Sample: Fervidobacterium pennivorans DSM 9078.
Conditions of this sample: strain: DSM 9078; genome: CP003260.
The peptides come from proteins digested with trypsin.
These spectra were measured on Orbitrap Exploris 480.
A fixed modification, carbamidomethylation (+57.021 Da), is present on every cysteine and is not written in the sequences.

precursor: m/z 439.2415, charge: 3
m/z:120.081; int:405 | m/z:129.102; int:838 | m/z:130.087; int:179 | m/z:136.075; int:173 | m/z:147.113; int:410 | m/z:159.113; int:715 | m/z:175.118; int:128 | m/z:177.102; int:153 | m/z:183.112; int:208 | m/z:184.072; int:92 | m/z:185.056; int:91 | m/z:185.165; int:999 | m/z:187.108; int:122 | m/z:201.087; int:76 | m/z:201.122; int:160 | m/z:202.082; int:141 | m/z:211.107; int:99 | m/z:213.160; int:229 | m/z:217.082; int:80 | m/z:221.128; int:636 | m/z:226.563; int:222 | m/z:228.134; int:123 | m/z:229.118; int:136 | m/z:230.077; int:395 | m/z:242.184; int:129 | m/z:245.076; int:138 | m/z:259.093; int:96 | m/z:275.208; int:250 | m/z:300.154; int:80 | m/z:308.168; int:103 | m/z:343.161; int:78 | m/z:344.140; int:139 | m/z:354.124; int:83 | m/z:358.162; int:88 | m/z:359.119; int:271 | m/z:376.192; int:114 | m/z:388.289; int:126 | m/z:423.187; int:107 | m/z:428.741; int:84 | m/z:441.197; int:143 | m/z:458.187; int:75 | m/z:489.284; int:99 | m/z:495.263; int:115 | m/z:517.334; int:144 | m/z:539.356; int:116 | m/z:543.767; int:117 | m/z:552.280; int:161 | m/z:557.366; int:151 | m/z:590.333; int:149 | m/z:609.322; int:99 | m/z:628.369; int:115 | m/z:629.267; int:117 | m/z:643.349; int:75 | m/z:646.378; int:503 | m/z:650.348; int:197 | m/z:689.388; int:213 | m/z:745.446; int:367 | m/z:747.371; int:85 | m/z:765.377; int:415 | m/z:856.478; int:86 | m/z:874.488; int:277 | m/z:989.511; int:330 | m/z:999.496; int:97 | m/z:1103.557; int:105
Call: VLNDEVEELKK
Estimated confidence: 0.99
Calculated mass: 1314.7031 Da | Cleavages seen: 9 of 10 | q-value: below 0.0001 | From protein: Adenylosuccinate synthetase (purA, H9UDX1) | Location: 77-87
Assignments:
129.102 y1-H2O
130.087 y1-NH3
147.113 y1
185.165 a2
213.160 b2
275.208 y2
343.161 LND internal
358.162 EVE internal
359.119 NDE internal
388.289 y3
428.741 y7-H2O++
458.187 NDEV internal
495.263 y8++
517.334 y4
543.767 y9-NH3++
552.280 y9++
628.369 y5-H2O
646.378 y5
745.446 y6
856.478 y7-H2O
874.488 y7
989.511 y8
1103.557 y9